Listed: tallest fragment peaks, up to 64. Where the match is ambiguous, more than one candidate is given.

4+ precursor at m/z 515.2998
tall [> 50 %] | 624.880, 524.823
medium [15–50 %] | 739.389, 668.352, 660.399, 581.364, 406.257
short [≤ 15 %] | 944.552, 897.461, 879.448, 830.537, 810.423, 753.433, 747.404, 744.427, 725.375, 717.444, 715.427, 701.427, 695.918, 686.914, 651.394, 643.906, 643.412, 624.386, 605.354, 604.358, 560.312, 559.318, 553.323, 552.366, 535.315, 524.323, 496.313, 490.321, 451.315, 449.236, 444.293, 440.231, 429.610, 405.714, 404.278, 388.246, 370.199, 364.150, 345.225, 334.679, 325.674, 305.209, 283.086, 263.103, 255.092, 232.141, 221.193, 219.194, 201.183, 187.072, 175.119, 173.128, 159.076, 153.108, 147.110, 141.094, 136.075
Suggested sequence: [iTRAQ8plex]-TFDAASLGK[iTRAQ8plex]DVLGR, probability 99%
Modified residues: an iTRAQ 8-plex tag on the N-terminus and an iTRAQ 8-plex tag on K9 | Error: -1.4 ppm | Explained intensity: 74% | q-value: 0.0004 | Source protein: ATP-dependent RNA helicase (PTTT1_LOCUS31719, A0A8J9X6I7) | Protein positions: 13-26 | Protein's organism: Phaeodactylum tricornutum | Measured neutral mass: 2057.170 Da
Peak labels:
y1	175.12
y2	232.14
y3	345.23
y4	444.29
y5	559.32
y6^2	496.31
y7^2	524.82
y8^2	581.36
y9^2	624.88
y10^2	660.40
y11^2	695.92
y12^2	753.43
b1	406.26
b2	553.32
b3	668.35
b4	739.39
b5	810.42
b6	897.46
y10-H2O^2	651.39
y11-H2O^2	686.91
y12-H2O^2	744.43
b2-H2O	535.32
b6-H2O	879.45
internal AS	159.08
internal DA	187.07
internal FD	263.10
internal GK[iTRAQ8plex]D	605.35
intact tag	305.21

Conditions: Species: Phaeodactylum tricornutum. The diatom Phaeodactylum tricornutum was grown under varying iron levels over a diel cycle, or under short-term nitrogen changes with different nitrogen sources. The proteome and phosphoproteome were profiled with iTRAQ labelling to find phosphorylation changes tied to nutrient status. Digestion protease: trypsin. These spectra were measured on LTQ Orbitrap Velos.